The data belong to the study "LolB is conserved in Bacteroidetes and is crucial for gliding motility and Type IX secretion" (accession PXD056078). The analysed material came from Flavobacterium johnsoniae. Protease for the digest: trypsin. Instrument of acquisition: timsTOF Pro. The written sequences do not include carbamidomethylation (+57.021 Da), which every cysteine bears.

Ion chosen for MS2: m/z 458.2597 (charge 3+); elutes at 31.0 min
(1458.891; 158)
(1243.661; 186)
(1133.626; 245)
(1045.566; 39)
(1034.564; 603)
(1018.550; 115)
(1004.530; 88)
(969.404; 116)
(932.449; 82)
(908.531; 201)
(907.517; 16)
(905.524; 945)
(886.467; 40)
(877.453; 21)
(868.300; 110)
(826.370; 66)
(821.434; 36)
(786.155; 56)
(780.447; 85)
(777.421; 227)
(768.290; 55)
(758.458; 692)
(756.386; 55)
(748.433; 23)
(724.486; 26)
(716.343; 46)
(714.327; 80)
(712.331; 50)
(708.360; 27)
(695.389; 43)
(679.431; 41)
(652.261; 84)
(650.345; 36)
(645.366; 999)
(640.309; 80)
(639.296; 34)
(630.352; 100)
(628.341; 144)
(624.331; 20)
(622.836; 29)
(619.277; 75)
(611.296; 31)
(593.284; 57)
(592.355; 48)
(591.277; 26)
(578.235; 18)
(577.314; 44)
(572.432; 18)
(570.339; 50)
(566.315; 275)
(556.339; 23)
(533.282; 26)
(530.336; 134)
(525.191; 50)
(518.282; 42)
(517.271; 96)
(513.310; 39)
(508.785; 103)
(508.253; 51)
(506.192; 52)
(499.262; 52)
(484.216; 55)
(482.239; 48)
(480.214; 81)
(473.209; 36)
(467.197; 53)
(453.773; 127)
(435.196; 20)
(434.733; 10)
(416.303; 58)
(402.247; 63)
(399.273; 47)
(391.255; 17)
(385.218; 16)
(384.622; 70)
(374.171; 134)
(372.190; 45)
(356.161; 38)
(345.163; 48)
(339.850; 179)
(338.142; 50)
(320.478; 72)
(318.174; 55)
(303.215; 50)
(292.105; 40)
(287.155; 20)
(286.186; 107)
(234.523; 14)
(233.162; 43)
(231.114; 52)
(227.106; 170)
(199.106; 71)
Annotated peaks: 303.215 (y2 +RK), 416.303 (y3 +I), 530.336 (y4 +N), 645.366 (y5 +D), 758.458 (y6 +I), 905.524 (y7 +F), 1034.564 (y8 +E), 566.315 (y9²⁺ +P), 630.352 (y10²⁺ +Q), 286.186 (y2-NH3), 399.273 (y3-NH3), 513.310 (y4-NH3), 628.341 (y5-NH3), 508.785 (y8-H2O²⁺), 356.161 (int PEF-H2O), 374.171 (int PEF), 499.262 (int DNIR)
Ranking:
  LQPEFIDNIRK, high, 99%
Elemental formula: C62H101N17O18; Precursor error: +4.5 ppm; Explained intensity: 49%; Backbone bonds with an ion: 9 of 10; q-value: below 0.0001; Stretches of unproven order: R10-K11